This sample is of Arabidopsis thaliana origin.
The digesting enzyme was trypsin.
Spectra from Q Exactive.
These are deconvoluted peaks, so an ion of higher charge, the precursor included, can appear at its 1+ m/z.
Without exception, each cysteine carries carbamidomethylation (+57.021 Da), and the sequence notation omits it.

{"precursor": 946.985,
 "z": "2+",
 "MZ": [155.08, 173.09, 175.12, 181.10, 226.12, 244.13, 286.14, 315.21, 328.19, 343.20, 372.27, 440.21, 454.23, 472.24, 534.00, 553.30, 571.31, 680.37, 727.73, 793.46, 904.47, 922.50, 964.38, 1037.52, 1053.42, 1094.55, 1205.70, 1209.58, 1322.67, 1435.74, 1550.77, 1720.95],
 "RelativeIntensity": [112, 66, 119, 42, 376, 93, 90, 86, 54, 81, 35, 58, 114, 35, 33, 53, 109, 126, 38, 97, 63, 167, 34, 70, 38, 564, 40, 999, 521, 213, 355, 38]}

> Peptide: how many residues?
The peptide has 18 residues.

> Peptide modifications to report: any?
No reportable modification.

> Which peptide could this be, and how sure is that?
ATAVDLLDGDELSSFLAR
How sure: secure, 99%

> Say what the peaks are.
175.12 = y1; 680.37 = y6; 793.46 = y7; 922.50 = y8; 1037.52 = y9; 1094.55 = y10; 1209.58 = y11; 1322.67 = y12; 1435.74 = y13; 1550.77 = y14; 173.09 = b2; 244.13 = b3; 343.20 = b4; 571.31 = b6; 155.08 = b2-H2O; 226.12 = b3-H2O; 440.21 = b5-H2O; 553.30 = b6-H2O; 315.21 = a4; 286.14 = int(AVD); 328.19 = int(VDL)

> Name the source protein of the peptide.
Bifunctional aspartokinase/homoserine dehydrogenase 1, chloroplastic (AKHSDH1, Q9SA18), residues 156 to 173; number of other genes with the same peptide: 4.

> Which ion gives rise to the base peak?
The ion observed at m/z 1209.58 is y11. It represents the last 11 residues (DGDELSSFLAR), charge 1+.

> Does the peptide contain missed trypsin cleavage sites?
No missed cleavages.

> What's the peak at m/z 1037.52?
m/z 1037.52 is labelled y9, which refers to the last 9 residues (DELSSFLAR), charge 1+.